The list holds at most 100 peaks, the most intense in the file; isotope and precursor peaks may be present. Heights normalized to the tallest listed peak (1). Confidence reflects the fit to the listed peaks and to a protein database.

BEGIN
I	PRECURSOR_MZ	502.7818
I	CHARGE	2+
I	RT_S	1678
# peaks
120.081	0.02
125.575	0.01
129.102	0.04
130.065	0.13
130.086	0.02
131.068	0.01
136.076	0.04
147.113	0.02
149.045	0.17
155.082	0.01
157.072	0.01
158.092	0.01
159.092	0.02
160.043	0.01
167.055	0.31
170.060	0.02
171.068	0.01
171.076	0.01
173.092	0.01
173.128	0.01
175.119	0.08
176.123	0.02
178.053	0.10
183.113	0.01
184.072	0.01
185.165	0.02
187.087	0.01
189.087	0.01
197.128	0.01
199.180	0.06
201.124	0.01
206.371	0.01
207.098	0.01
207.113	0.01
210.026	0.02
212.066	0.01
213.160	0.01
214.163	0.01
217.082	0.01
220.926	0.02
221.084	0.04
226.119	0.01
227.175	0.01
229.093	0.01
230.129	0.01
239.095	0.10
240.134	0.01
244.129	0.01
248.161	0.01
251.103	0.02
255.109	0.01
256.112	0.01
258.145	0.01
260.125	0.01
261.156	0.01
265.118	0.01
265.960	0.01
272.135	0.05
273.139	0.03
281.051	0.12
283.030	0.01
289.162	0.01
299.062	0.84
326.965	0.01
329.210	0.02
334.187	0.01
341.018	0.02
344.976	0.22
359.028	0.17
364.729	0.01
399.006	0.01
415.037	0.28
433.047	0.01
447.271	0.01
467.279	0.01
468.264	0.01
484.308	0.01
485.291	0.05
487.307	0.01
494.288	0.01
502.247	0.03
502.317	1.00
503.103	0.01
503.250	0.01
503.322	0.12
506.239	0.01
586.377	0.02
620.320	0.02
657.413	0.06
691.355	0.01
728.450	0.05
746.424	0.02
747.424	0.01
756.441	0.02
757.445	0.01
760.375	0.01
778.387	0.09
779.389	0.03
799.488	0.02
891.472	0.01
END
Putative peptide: LLSASNMLR, 80%
Explained peaks: 158.09 (y1-NH3) | 175.12 (y1) | 176.12 (y1 isotope) | 199.18 (a2) | 227.18 (b2) | 620.32 (y5) | 691.36 (y6) | 760.38 (y7-H2O) | 778.39 (y7) | 779.39 (y7 isotope) | 891.47 (y8)

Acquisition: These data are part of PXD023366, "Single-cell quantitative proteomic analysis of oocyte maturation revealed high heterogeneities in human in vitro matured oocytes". Origin (species): Homo sapiens. Recorded for this sample: material: oocyte (single cell); time: germinal vesicle stage; treatment: none (immature). Peptides were produced with trypsin as the protease. Peptides were fragmented with HCD and the spectra were recorded on Q Exactive HF.